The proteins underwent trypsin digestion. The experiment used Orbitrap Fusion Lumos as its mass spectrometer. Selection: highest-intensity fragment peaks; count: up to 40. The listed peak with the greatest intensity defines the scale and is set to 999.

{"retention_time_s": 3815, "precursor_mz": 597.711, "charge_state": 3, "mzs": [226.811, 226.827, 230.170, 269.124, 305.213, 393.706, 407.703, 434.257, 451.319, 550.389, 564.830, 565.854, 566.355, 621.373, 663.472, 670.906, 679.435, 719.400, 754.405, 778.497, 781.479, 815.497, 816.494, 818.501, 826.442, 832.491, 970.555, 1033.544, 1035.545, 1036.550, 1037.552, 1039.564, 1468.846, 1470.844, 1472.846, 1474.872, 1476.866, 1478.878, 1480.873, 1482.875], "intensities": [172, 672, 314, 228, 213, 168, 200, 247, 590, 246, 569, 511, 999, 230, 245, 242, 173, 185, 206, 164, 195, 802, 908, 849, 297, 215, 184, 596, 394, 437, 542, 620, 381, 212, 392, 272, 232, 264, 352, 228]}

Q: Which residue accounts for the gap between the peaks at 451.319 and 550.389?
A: Peak-to-peak difference 99.070; matches valine (V), residue mass 99.068.

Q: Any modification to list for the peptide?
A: Yes, it has a TMTpro tag on the N-terminus, a TMTpro tag on K3 and a TMTpro tag on K7.

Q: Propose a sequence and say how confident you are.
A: [TMTpro]-EFK[TMTpro]DIVK[TMTpro] (almost certain, 99%)

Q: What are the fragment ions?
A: 451.319 (y1), 550.389 (y2), 663.472 (y3), 778.497 (y4), 679.435 (y6²⁺), 434.257 (b1), 564.830 (b4²⁺), 621.373 (b5²⁺), 670.906 (b6²⁺), 305.213 (intact tag)

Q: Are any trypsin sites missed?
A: 1 altogether: after K3.